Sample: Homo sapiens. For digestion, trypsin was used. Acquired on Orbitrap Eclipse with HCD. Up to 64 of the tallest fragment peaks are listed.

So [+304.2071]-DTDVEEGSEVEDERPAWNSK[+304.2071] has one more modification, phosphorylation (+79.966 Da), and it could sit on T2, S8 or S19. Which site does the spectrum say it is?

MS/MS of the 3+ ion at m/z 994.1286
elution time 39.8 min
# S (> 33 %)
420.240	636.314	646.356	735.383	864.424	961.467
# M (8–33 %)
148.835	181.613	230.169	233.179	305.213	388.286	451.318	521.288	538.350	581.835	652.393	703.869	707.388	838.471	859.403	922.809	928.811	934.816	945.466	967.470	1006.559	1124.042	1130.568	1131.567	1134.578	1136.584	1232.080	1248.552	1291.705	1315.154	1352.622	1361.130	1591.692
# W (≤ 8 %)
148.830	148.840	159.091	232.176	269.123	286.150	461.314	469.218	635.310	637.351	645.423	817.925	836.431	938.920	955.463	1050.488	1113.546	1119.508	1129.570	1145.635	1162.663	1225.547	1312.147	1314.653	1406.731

The residue carrying it is S8: [+304.2071]-DTDVEEGS[+79.9663]EVEDERPAWNSK[+304.2071]. Checked against b3 at 636.314, b4 at 735.383 and b5 at 864.424: S8 fits, no fit for T2. A modification at S8 accounts for y8^2+ at 646.356, y6 at 1006.559 and y8 at 1291.705, whereas one at S19 does not.

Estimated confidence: almost certain
Labelled peaks:
* 159.091 = imm W
* 286.150 = int(ER)
* 305.213 = intact tag
* 420.240 = b1
* 451.318 = y1
* 469.218 = int(PAWN)
* 521.288 = b2
* 538.350 = y2
* 581.835 = y7^2+
* 636.314 = b3
* 637.351 = y8-H2O^2+
* 646.356 = y8^2+
* 652.393 = y3
* 703.869 = y9^2+
* 707.388 = a4
* 735.383 = b4
* 817.925 = y11^2+
* 836.431 = a5
* 838.471 = y4
* 864.424 = b5
* 938.920 = b14-H3PO4^2+
* 945.466 = y14-H3PO4^2+
* 961.467 = parent-H3PO4^3+
* 1006.559 = y6
* 1050.488 = b7
* 1119.508 = b8-H3PO4
* 1124.042 = y17-H3PO4^2+
* 1145.635 = y7-NH3
* 1162.663 = y7
* 1232.080 = y19-H3PO4^2+
* 1248.552 = b9-H3PO4
* 1291.705 = y8
* 1406.731 = y9
* 1591.692 = b12-H3PO4